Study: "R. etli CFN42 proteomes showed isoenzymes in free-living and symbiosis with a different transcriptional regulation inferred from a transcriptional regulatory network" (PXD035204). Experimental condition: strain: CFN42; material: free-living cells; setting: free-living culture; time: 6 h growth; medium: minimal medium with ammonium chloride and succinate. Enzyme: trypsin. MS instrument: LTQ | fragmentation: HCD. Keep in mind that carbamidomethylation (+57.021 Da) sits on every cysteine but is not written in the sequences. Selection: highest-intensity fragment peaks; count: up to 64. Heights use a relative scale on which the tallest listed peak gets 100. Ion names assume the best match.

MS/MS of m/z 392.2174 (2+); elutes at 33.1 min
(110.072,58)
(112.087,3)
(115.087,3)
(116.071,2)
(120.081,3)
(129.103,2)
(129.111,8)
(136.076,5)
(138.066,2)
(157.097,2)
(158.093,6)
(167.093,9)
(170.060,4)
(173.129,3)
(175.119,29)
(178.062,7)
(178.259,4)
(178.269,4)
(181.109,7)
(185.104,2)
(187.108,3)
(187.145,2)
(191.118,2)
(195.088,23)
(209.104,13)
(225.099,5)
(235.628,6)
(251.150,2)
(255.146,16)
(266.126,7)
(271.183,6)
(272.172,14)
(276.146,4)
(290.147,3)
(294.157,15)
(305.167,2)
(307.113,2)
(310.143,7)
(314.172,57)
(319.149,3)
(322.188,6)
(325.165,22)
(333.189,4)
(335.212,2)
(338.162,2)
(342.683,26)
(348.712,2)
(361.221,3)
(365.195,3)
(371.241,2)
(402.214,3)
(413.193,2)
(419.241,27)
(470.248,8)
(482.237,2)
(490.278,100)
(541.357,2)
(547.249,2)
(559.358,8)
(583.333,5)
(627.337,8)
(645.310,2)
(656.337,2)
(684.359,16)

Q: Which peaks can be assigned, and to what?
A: 175.12 -> y1, 272.17 -> y2, 419.24 -> y3, 490.28 -> y4, 627.34 -> y5, 314.17 -> y5++, 684.36 -> y6, 342.68 -> y6++, 157.10 -> b2, 294.16 -> b3, 365.20 -> b4, 158.09 -> y1-NH3, 255.15 -> y2-NH3, 402.21 -> y3-NH3, 276.15 -> b3-H2O, 129.10 -> a2, 167.09 -> int. GH-CO, 181.11 -> int. HA-CO, 195.09 -> int. GH, 209.10 -> int. HA, 266.13 -> int. GHA, 413.19 -> int. GHAF, 110.07 -> imm(H), 112.09 -> imm(R-NH3), 120.08 -> imm(F)

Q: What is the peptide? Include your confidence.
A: VGHAFPR
Confidence: very high, 99%

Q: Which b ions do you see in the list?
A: b2, b3 and b4.

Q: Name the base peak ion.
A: The ion y4 accounts for m/z 490.278: the last 4 residues (AFPR), charge 1+.

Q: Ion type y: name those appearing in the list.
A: y1, y2, y3, y4, y5 and y6.

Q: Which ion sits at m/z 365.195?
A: m/z 365.195 is assigned as b4, that is, the first 4 residues (VGHA), charge 1+.